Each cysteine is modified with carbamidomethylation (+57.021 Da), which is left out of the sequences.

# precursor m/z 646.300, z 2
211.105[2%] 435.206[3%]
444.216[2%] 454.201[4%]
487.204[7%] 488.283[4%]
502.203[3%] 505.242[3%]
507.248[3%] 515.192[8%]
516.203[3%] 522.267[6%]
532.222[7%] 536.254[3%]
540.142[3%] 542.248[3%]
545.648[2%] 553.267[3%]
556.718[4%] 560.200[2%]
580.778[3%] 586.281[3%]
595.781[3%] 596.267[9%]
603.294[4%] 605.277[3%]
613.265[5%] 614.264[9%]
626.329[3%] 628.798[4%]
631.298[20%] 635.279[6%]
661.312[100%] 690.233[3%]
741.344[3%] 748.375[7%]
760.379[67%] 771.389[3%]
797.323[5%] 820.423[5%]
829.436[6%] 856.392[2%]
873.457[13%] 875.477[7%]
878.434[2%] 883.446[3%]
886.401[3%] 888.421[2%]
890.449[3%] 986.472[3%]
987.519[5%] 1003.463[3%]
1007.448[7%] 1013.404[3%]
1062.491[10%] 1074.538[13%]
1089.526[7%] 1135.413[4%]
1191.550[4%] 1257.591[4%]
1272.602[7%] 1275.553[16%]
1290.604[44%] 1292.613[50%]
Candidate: GCSNIVPSACAR
How sure: 0.99
Modifications: only the fixed ones
Share of listed intensity explained: 45%
Bond coverage: 6 of 11
Neutral mass: 1290.585 Da
Interpreted peaks: 661.312 y6; 760.379 y7; 873.457 y8; 987.519 y9; 1074.538 y10; 532.222 b5; 631.298 b6; 886.401 b9; 515.192 b5-NH3; 613.265 b6-H2O; 614.264 b6-NH3; 603.294 a6

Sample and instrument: The sample under study is from Phytophthora nicotianae. Sample conditions: material: zoospore flagella membrane fraction; time: zoospore stage; medium: V8 liquid medium, then 2% water agar for 7 days, zoospores released in water; extract: membrane-enriched (Mem-PER), SDS-PAGE gel band in-gel tryptic digest. The digestion used trypsin. Analysis was carried out on timsTOF Pro.